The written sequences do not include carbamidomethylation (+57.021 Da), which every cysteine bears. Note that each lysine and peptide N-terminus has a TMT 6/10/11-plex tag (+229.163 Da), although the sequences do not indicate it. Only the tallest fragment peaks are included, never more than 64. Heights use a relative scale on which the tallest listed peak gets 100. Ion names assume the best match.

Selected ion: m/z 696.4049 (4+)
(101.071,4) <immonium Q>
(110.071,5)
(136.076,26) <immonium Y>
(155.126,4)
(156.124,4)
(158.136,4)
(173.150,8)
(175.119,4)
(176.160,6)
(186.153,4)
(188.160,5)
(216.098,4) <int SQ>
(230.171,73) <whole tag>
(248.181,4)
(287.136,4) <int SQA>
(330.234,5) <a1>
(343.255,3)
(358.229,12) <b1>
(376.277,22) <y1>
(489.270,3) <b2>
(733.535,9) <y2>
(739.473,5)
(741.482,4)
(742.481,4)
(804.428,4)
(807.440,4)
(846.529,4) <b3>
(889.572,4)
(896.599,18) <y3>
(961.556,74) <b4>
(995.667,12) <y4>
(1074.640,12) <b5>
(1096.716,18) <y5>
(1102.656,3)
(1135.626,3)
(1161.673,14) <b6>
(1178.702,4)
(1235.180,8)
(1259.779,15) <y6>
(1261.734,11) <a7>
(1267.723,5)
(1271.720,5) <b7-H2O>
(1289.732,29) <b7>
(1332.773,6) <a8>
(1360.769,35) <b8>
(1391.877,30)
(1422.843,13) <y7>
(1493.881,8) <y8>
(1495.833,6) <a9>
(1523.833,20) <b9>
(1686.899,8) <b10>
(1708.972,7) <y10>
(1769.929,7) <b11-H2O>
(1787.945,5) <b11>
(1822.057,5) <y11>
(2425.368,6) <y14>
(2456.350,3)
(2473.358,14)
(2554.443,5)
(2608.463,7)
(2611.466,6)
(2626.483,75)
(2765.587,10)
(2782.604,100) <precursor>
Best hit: QMKDISQAYYTVYKK [confident]
Chemical formula: C117[13C]16H212N24[15N]4O33S; Precursor mass error: -0.2 ppm; Matched intensity: 71%; Bonds covered: 14 of 14; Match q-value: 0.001; Protein: Annexin A3 (ANXA3, P12429); Residues the ladder does not order: none

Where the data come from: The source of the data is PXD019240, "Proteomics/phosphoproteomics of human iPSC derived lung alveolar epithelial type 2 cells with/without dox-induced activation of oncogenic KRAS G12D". Sample origin: Homo sapiens. Experimental condition: strain: iPSC line with NKX2-1 GFP and SFTPC tdTomato reporters; material: iPSC-derived alveolar epithelial type 2 cells; genotype: doxycycline-inducible KRAS G12D in AAVS1; extract: whole proteome; tmt mix: doxycycline vs vehicle. Protein digestion was performed with trypsin. Instrument = Q Exactive HF-X. Multiply charged fragments may be listed at their singly charged m/z, since the data were charge-deconvoluted.